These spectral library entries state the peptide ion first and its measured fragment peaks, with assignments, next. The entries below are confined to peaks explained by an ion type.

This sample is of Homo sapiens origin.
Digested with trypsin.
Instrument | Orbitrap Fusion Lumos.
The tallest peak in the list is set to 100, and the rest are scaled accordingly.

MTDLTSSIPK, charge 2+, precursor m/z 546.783
<peaks>
104.052 52 M immonium
129.102 51 y1-H2O
130.086 12 y1-NH3
147.112 28 y1
205.100 65 a2
233.095 38 b2
244.165 100 y2
330.108 13 b3-H2O
348.123 43 b3
531.315 29 y5
632.359 39 y6
745.445 34 y7
860.471 92 y8
961.519 54 y9
</peaks>
Estimated confidence: high, 99%

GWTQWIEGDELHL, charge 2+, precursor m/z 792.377
<peaks>
244.108 78 b2
269.161 100 y2
683.328 57 y6
812.382 66 y7
925.454 56 y8
1111.556 74 y9
</peaks>
Estimated confidence: high, 99%